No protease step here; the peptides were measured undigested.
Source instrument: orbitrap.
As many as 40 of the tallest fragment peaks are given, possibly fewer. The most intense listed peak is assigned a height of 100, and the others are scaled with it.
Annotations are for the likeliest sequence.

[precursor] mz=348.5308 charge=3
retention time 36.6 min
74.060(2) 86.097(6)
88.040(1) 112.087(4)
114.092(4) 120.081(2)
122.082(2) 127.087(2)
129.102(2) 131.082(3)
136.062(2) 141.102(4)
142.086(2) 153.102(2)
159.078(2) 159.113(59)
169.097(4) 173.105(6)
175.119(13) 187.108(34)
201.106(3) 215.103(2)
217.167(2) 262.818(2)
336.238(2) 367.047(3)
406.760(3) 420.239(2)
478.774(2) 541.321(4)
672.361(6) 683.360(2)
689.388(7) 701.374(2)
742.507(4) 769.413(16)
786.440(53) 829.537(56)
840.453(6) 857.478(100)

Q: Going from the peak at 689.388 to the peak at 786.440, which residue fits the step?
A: Delta = 97.052; match: proline (P) (residue mass 97.053).

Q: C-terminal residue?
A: R, arginine.

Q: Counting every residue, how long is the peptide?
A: Its length is 9 residues.

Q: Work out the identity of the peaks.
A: 175.119: y1, 689.388: y5, 786.440: y6, 262.818: y6 3+, 857.478: y7, 478.774: y8 2+, 187.108: b2, 541.321: y4-NH3, 672.361: y5-NH3, 769.413: y6-NH3, 840.453: y7-NH3, 169.097: b2-H2O, 159.113: a2, 86.097: imm(L/I), 112.087: imm(R-NH3)

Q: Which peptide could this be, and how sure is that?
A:
  SVAPMNIRR, confident